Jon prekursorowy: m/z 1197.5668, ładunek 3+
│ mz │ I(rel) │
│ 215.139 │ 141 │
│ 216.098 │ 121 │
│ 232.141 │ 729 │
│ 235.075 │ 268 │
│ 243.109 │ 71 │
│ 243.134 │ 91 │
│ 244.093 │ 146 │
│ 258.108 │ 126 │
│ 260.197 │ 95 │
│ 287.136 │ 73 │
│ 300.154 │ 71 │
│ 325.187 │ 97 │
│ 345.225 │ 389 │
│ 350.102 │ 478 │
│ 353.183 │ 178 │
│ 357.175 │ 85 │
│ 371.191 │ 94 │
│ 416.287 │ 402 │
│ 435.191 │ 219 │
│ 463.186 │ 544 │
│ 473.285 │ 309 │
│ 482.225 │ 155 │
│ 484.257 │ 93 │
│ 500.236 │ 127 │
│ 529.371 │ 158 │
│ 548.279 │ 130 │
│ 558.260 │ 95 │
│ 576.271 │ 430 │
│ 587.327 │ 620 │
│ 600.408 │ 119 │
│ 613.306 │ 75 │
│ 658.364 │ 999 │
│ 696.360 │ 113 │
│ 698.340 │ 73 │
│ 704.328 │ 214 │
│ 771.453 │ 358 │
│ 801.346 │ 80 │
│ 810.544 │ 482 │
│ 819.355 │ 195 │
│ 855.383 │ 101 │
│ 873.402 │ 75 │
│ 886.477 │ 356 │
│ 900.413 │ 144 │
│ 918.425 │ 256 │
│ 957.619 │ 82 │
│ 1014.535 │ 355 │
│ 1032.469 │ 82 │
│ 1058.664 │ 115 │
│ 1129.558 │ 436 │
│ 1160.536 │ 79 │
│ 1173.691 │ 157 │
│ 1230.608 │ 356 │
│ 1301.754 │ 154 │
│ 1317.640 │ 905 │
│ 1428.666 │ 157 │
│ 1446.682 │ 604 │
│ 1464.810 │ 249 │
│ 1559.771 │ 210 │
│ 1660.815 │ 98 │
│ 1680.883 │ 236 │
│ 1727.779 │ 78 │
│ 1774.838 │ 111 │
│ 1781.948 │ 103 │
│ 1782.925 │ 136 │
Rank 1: M[Oxidation]SDLLQDVNQQLDQTANTLESTDQDIANQIRG, 99%
Mods: oxidation on M1
Theoretical neutral mass: 3589.6802 Da
Explained intensity: 74%
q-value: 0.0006
Source protein: Protein YukE (yukE, C0SP85)
Location: 66-97
Taxon: Bacillus subtilis
Measured neutral mass: 3589.679 Da
Marked peaks:
m/z 215.139: int. TL
m/z 216.098: int. NT
m/z 232.141: y2
m/z 235.075: b2
m/z 243.109: int. NQ
m/z 243.134: int. LE
m/z 244.093: int. QD
m/z 287.136: int. TAN
m/z 300.154: int. DIA
m/z 345.225: y3
m/z 350.102: b3
m/z 357.175: int. LQD
m/z 435.191: a4
m/z 463.186: b4
m/z 473.285: y4
m/z 548.279: a5
m/z 558.260: b5-H2O
m/z 576.271: b5
m/z 587.327: y5
m/z 658.364: y6
m/z 704.328: b6
m/z 771.453: y7
m/z 801.346: b7-H2O
m/z 819.355: b7
m/z 886.477: y8
m/z 900.413: b8-H2O
m/z 918.425: b8
m/z 1014.535: y9
m/z 1032.469: b9
m/z 1129.558: y10
m/z 1160.536: b10
m/z 1230.608: y11
m/z 1317.640: y12
m/z 1428.666: y13-H2O
m/z 1446.682: y13
m/z 1559.771: y14
m/z 1660.815: y15
m/z 1727.779: b15-H2O

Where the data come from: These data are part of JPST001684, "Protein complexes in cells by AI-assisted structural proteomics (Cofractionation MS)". The origin of the sample is Bacillus subtilis subsp. subtilis str. 168. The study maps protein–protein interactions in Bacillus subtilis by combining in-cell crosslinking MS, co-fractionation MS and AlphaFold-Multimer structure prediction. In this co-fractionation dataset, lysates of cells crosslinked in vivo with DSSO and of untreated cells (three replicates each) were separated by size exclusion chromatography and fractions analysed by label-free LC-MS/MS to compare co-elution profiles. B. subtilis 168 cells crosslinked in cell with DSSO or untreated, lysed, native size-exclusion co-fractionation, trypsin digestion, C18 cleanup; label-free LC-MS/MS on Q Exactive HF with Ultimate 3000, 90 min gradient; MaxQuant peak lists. Sample conditions: strain: 168. Enzyme used for proteolysis: trypsin.